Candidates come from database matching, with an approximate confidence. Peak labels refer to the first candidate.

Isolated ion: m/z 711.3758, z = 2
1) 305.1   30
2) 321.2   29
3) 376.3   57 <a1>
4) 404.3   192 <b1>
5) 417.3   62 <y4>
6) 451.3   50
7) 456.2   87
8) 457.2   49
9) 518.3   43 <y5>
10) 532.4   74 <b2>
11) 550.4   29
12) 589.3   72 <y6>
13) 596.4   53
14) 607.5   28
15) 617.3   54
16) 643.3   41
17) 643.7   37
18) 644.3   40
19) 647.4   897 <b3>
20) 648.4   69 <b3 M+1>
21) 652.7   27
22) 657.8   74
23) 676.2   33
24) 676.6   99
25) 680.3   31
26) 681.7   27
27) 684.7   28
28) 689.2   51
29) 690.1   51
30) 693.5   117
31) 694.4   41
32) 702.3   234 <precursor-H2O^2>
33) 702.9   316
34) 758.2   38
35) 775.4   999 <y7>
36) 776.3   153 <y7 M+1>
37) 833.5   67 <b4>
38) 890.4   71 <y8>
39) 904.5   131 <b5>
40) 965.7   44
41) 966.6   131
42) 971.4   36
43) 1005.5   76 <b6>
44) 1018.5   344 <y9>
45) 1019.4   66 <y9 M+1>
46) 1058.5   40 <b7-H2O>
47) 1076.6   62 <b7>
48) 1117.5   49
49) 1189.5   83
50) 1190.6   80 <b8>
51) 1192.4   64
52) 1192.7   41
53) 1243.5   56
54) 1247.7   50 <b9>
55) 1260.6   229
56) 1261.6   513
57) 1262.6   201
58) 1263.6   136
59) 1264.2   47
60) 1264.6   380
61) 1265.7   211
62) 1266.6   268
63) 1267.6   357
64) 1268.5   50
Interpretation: (tmtpro)-VQDWATANGR, probability 99%
PTMs: a TMTpro tag on the N-terminus
Molecular formula: C55[13C]7H97N17[15N]2O19
Calculated monoisotopic mass: 1420.7384 Da
Share of listed intensity explained: 47%
Bond coverage: 9 of 9
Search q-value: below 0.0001
Protein match: chitinase (KY5_0983, A0A291Q2N5)
Protein positions: 177-186
Order not shown by the fragments: none

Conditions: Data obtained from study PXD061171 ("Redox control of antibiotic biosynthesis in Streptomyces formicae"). This one is from Streptomyces formicae. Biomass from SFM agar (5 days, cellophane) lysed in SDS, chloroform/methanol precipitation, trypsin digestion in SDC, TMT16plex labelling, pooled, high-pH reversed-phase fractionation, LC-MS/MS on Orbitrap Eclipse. The sample: material: whole-cell biomass; medium: SFM agar; time: 5 days growth. The proteins were cleaved with trypsin. Which instrument and fragmentation? Orbitrap Eclipse and CID. Fragment tolerance: 0.5 m/z.